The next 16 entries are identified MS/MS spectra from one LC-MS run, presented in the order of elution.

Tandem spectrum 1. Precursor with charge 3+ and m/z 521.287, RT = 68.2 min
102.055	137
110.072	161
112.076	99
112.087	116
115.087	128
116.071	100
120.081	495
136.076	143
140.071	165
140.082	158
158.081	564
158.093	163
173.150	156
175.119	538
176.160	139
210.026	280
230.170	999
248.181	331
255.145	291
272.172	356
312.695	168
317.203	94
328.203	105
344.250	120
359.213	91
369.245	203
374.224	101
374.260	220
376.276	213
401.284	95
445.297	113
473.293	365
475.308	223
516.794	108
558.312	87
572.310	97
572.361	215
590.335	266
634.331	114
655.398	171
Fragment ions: 112.087 immonium R-NH3; 120.081 immonium F; 158.093 y1-NH3; 175.119 y1; 230.170 whole tag; 255.145 y2-NH3; 272.172 y2; 572.310 b8++; 634.331 y5
Possible peptides:
* [TMT6plex]-RPWSATSQFPR (fairly high, 90%)
Theoretical neutral mass: 1560.8364 Da
Explained intensity: 36%

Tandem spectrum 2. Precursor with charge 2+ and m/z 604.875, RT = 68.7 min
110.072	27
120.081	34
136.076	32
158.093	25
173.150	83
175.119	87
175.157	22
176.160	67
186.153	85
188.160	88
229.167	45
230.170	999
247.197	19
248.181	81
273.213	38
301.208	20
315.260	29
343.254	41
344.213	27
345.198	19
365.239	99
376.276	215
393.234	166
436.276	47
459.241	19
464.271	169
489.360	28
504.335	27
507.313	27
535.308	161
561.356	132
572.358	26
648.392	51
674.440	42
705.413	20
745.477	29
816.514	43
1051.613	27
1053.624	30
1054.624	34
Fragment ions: 136.076 immonium Y; 230.170 whole tag; 365.239 a1; 376.276 y1; 393.234 b1; 436.276 a2; 464.271 b2; 504.335 y2; 507.313 a3; 535.308 b3; 561.356 y3; 648.392 b4; 674.440 y4; 705.413 b5; 745.477 y5; 816.514 y6
Possible peptides:
* [TMT6plex]-YAALGQK[TMT6plex] (high, 99%)
Theoretical neutral mass: 1207.7331 Da
Explained intensity: 69%

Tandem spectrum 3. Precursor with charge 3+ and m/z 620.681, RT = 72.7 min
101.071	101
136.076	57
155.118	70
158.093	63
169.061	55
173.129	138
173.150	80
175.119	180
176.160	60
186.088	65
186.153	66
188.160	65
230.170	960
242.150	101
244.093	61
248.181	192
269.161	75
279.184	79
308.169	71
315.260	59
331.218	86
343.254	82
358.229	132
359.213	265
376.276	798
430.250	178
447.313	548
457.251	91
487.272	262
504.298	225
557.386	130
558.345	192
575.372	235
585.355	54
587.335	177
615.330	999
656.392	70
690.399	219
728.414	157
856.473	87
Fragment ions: 101.071 immonium Q; 158.093 int(GQ-CO); 186.088 int(GQ); 230.170 whole tag; 242.150 int(QL); 244.093 int(DQ); 331.218 a1; 359.213 b1; 376.276 y1; 430.250 b2; 447.313 y2; 487.272 b3; 558.345 y3-NH3; 575.372 y3; 587.335 a4; 615.330 b4; 690.399 y4; 728.414 b5; 856.473 b6
Possible peptides:
* [TMT6plex]-EAGQLQGGSIDQAK[TMT6plex] (high, 99%)
Theoretical neutral mass: 1859.0154 Da
Explained intensity: 73%

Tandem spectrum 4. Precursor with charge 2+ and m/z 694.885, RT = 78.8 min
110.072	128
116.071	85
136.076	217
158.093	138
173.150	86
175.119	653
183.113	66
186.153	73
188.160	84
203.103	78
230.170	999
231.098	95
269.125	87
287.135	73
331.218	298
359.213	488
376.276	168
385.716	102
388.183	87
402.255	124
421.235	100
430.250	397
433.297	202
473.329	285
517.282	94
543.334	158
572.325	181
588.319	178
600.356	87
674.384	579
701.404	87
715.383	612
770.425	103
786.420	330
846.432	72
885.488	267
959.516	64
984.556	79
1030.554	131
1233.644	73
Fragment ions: 158.093 y1-NH3; 175.119 y1; 203.103 int(TE-CO); 230.170 whole tag; 231.098 int(TE); 287.135 y2-NH3; 331.218 a1; 359.213 b1; 388.183 y3-NH3; 402.255 a2; 430.250 b2; 543.334 b3; 600.356 b4; 674.384 y6; 715.383 b5; 786.420 b6; 846.432 y8; 885.488 b7; 959.516 y9; 984.556 b8; 1030.554 y10
Possible peptides:
* [TMT6plex]-EALGDAVVTER (high, 99%)
Theoretical neutral mass: 1387.7510 Da
Explained intensity: 71%

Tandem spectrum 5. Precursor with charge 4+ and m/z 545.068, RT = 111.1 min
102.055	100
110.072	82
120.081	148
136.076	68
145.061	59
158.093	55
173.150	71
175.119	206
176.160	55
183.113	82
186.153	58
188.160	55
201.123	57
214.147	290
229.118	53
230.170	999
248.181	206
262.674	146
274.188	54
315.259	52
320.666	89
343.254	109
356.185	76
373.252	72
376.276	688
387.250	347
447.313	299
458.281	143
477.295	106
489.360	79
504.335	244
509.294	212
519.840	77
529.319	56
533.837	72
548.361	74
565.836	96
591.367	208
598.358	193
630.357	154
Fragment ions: 102.055 immonium E; 230.170 whole tag; 376.276 y1; 387.250 b3++; 447.313 y2; 504.335 y3; 509.294 b5++; 565.836 b6++; 591.367 y4; 630.357 b7++
Possible peptides:
* [TMT6plex]-EGK[TMT6plex]PM[Oxidation]IEVEVSGAK[TMT6plex] (high, 99%)
Theoretical neutral mass: 2176.2382 Da
Explained intensity: 53%

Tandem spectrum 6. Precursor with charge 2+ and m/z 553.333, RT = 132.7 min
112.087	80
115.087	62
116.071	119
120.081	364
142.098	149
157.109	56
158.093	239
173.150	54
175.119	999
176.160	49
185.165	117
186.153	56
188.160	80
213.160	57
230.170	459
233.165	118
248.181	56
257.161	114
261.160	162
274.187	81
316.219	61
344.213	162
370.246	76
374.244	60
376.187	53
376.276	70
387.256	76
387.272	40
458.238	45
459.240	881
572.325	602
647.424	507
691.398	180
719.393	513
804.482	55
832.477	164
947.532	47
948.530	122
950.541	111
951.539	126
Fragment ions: 112.087 immonium R-NH3; 120.081 immonium F; 157.109 y1-H2O; 158.093 y1-NH3; 175.119 y1; 185.165 int(LV-CO); 213.160 int(LV); 230.170 whole tag; 233.165 int(LF-CO); 257.161 y2-NH3; 261.160 int(LF); 274.187 y2; 316.219 a1; 344.213 b1; 370.246 y3-NH3; 374.244 int(LFL); 376.187 int(DLF); 387.272 y3; 459.240 b2; 572.325 b3; 647.424 y5; 691.398 a4; 719.393 b4; 804.482 a5; 832.477 b5
Possible peptides:
* [TMT6plex]-NDLFLVR (high, 99%)
Theoretical neutral mass: 1104.6494 Da
Explained intensity: 84%

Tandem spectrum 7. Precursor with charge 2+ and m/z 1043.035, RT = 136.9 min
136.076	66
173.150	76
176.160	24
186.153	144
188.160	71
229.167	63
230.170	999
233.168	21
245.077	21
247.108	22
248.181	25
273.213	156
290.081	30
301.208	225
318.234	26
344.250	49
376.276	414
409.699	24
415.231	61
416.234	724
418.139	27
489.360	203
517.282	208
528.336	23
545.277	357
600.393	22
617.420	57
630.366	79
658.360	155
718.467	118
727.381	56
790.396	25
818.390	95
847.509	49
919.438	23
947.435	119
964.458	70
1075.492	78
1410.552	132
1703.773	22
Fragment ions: 136.076 immonium Y; 230.170 whole tag; 245.077 int(DE); 273.213 a1; 290.081 int(C[Carbamidomethyl]E); 301.208 b1; 376.276 y1; 416.234 b2; 418.139 int(C[Carbamidomethyl]EQ); 489.360 y2; 517.282 a3; 545.277 b3; 600.393 y3-NH3; 617.420 y3; 630.366 a4; 658.360 b4; 718.467 y4; 790.396 a5; 818.390 b5; 847.509 y5; 919.438 a6; 947.435 b6; 1075.492 b7
Possible peptides:
* [TMT6plex]-ADELC[Carbamidomethyl]EQYETQLK[TMT6plex] (high, 99%)
Theoretical neutral mass: 2084.0502 Da
Explained intensity: 82%

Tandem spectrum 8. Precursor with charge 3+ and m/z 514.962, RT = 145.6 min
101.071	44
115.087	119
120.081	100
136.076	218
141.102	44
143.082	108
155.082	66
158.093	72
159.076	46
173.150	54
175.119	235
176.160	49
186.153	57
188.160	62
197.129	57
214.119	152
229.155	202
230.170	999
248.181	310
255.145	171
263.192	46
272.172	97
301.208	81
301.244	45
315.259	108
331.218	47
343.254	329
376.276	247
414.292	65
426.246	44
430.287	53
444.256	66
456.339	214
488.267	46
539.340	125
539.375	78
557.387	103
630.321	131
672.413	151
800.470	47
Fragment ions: 101.071 immonium Q; 158.093 y1-NH3; 175.119 y1; 214.119 y4-NH3++; 230.170 whole tag; 255.145 y2-NH3; 272.172 y2; 315.259 a1; 343.254 b1; 426.246 y4-H2O; 444.256 y4; 456.339 b2; 539.375 b3-H2O; 557.387 b3; 630.321 y6; 672.413 b4; 800.470 b5
Possible peptides:
* [TMT6plex]-LLTDQLDAATPR (high, 99%)
Theoretical neutral mass: 1541.8616 Da
Explained intensity: 57%

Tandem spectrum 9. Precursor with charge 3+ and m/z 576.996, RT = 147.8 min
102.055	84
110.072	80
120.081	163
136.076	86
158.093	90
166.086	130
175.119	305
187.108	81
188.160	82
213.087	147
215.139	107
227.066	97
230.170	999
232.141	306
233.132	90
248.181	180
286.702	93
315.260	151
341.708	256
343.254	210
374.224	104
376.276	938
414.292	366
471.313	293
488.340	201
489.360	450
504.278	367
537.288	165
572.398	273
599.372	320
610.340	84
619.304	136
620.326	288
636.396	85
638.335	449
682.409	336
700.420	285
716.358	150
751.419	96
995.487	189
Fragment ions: 102.055 immonium E; 158.093 y1-NH3; 175.119 y1; 230.170 whole tag; 315.260 a1; 343.254 b1; 414.292 b2; 471.313 b3; 504.278 y4; 599.372 b4; 619.304 y5; 682.409 b5-H2O; 700.420 b5; 716.358 y6
Possible peptides:
* [TMT6plex]-LAGQTVLTPDLSER (high, 99%)
Theoretical neutral mass: 1727.9621 Da
Explained intensity: 44%
Likely also present: [TMT6plex]-GSYTIEDVM[Oxidation]IK[TMT6plex]/3 at m/z 577.32, with 374.224 b2; 376.276 y1; 489.360 y2; 537.288 b3; 636.396 y3; 638.335 b4; 751.419 b5; 995.487 b7

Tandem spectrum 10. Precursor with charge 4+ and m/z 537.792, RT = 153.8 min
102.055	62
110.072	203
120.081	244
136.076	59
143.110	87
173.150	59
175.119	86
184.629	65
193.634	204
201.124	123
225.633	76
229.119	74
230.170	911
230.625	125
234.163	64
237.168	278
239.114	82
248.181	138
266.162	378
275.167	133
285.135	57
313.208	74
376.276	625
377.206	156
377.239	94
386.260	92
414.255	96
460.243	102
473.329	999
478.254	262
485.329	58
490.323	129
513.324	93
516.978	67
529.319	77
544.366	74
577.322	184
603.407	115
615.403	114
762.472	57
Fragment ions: 102.055 immonium E; 110.072 immonium H; 120.081 immonium F; 201.124 int(TV); 229.119 int(VE); 230.170 whole tag; 237.168 y2++; 239.114 int(TH); 285.135 int(HF); 376.276 y1; 377.206 b1; 414.255 b2-CH4SO; 460.243 b2-H2O; 473.329 y2; 478.254 b2; 513.324 b3-CH4SO; 544.366 y3; 577.322 b3; 615.403 y4; 762.472 y5
Possible peptides:
* [TMT6plex]-M[Oxidation]TVVEDLDTHFAAPK[TMT6plex] (high, 99%)
Theoretical neutral mass: 2147.1338 Da
Explained intensity: 69%

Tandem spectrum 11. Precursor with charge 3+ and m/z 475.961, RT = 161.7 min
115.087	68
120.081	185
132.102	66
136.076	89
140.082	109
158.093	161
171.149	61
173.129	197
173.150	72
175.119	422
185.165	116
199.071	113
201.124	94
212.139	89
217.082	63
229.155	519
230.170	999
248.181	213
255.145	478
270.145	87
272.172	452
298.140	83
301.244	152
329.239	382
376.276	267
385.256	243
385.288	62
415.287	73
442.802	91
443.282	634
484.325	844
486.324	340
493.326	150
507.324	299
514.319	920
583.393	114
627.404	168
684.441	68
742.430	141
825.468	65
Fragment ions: 158.093 y1-NH3; 173.129 int(TV-CO); 175.119 y1; 199.071 int(DT-H2O); 201.124 int(TV); 217.082 int(DT); 230.170 whole tag; 255.145 y2-NH3; 272.172 y2; 301.244 a1; 329.239 b1; 385.256 y3; 415.287 a2; 443.282 b2; 484.325 y4; 486.324 a3; 514.319 b3; 583.393 y5; 627.404 b4; 684.441 y6; 742.430 b5; 825.468 b6-H2O
Possible peptides:
* [TMT6plex]-VNALDTVVIPR (high, 99%)
Theoretical neutral mass: 1424.8554 Da
Explained intensity: 73%

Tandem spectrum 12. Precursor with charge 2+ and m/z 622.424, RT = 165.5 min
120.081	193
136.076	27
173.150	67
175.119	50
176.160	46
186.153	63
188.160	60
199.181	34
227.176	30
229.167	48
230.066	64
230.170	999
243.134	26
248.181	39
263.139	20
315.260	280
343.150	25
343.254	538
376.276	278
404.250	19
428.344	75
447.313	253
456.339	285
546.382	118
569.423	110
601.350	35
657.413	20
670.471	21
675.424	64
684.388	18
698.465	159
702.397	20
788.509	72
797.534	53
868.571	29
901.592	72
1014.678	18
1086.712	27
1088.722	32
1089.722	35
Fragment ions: 199.181 int(IL-CO); 227.176 int(IL); 230.170 whole tag; 243.134 int(LE); 315.260 a1; 343.254 b1; 376.276 y1; 428.344 a2; 447.313 y2; 456.339 b2; 546.382 y3; 569.423 b3; 657.413 y4-H2O; 670.471 a4; 675.424 y4; 698.465 b4; 788.509 y5; 797.534 b5; 868.571 b6; 901.592 y6
Possible peptides:
* [TMT6plex]-LILEVAK[TMT6plex] (high, 99%)
Theoretical neutral mass: 1242.8317 Da
Explained intensity: 80%

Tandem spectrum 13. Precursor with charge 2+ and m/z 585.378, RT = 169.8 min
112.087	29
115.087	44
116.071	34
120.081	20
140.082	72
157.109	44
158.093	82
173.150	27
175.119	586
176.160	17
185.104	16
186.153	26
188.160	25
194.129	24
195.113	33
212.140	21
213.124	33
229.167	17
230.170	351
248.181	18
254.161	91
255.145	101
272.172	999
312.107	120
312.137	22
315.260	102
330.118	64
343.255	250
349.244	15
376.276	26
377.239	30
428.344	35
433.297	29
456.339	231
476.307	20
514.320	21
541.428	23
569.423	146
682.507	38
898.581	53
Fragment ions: 112.087 immonium R-NH3; 157.109 y1-H2O; 158.093 y1-NH3; 175.119 y1; 230.170 whole tag; 254.161 y2-H2O; 255.145 y2-NH3; 272.172 y2; 315.260 a1; 343.255 b1; 428.344 a2; 456.339 b2; 541.428 a3; 569.423 b3; 682.507 b4; 898.581 b6
Possible peptides:
* [TMT6plex]-LLLLTDPR (high, 99%)
Theoretical neutral mass: 1168.7382 Da
Explained intensity: 80%

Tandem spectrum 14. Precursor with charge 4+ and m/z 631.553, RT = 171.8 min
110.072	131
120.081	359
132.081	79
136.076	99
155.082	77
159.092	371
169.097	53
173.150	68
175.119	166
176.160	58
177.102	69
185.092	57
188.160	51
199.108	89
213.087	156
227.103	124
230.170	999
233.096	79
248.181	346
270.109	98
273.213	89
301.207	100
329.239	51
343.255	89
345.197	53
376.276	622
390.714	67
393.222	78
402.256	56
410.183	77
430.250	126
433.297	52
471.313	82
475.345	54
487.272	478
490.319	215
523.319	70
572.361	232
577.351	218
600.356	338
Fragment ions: 120.081 immonium F; 155.082 int(GP); 159.092 immonium W; 185.092 int(PD-CO); 199.108 int(PE-CO); 213.087 int(PD); 227.103 int(PE); 230.170 whole tag; 270.109 int(PDG); 273.213 a1; 301.207 b1; 376.276 y1; 393.222 y5-H2O++; 402.256 a2; 430.250 b2; 487.272 b3; 490.319 y2; 572.361 a4; 577.351 y3; 600.356 b4
Possible peptides:
* [TMT6plex]-AEGIPDGWEGFDC[Carbamidomethyl]GPESNK[TMT6plex] (fairly high, 90%)
Theoretical neutral mass: 2522.1789 Da
Explained intensity: 73%

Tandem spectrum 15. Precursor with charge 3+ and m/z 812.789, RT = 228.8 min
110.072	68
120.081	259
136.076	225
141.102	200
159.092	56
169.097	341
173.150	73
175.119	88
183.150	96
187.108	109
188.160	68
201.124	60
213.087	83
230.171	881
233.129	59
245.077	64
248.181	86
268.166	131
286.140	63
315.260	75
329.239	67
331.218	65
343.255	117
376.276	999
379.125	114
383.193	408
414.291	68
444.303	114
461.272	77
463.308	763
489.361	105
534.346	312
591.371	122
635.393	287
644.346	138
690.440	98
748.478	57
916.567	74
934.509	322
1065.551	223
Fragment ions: 120.081 immonium F; 141.102 int(PA-CO); 169.097 int(PA); 230.171 whole tag; 245.077 int(ED); 268.166 int(PAV); 286.140 int(AVD); 331.218 b1; 376.276 y1; 383.193 int(PAVD); 444.303 b2; 463.308 y2; 534.346 y3; 591.371 b3; 635.393 y4; 690.440 b4; 748.478 y5; 934.509 b6; 1065.551 b7
Possible peptides:
* [TMT6plex]-TIFVEDMPAVDVAALTASK[TMT6plex] (high, 99%)
Theoretical neutral mass: 2435.3387 Da
Explained intensity: 75%

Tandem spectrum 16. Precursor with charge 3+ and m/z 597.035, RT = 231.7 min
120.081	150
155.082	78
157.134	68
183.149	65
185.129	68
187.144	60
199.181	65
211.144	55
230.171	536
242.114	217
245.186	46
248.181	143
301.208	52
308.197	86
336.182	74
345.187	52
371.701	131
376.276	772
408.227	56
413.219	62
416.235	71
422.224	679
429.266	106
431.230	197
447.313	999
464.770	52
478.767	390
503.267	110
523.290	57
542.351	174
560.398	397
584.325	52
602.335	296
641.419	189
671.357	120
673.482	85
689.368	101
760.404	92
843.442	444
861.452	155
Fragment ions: 157.134 int(IA-CO); 185.129 int(IA); 230.171 whole tag; 301.208 b1; 376.276 y1; 416.235 b2; 447.313 y2; 503.267 b3; 542.351 y9-NH3++; 560.398 y3; 584.325 b4-H2O; 602.335 b4; 671.357 b5-H2O; 673.482 y4; 689.368 b5; 760.404 b6; 843.442 b7-H2O; 861.452 b7
Possible peptides:
* [TMT6plex]-ADSVSATIAAILAK[TMT6plex] (high, 99%)
Theoretical neutral mass: 1788.0762 Da
Explained intensity: 60%

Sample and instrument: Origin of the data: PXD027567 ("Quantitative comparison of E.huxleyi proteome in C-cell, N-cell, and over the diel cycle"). Material from Emiliania huxleyi was analysed. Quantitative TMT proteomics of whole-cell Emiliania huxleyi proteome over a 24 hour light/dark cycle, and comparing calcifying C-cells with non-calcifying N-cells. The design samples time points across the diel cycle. Proteins were proteolysed with trypsin. The instrument in this experiment was Q Exactive HF; ions were fragmented by HCD.